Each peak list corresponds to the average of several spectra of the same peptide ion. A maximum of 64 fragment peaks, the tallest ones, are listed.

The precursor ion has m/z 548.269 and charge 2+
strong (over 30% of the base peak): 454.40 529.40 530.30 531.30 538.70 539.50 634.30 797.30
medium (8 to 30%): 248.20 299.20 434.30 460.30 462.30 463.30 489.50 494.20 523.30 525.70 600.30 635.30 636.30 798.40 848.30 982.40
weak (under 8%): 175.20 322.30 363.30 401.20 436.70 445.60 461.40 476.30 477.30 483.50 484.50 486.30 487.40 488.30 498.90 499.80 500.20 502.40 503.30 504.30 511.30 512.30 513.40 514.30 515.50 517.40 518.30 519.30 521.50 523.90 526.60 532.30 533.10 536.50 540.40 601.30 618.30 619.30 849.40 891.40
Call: LGQYSSPDTK, near certain
Elemental formula: C47H74N12O18; Theoretical neutral mass: 1094.5244 Da; Protein match: Complement C4 (C4, P08649); Position in protein: 689-698; Species: Rattus norvegicus
Ions assigned:
248.20  y(2)
299.20  b(3)
363.30  y(3)
434.30  a(4)
454.40  y(8)-18^2+
460.30  y(4)
461.40  y(4) iso1
462.30  b(4)
463.30  y(8)^2+
539.50  prec-18^2+
618.30  b(6)-18
634.30  y(6)
635.30  y(6) iso1
636.30  b(6)
797.30  y(7)
798.40  y(7) iso1
848.30  b(8)
849.40  b(8) iso1
982.40  y(9)

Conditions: The sample analysed here came from Rattus norvegicus. MS2 fragmentation method: CID. Fragment tolerance: 0.5 m/z.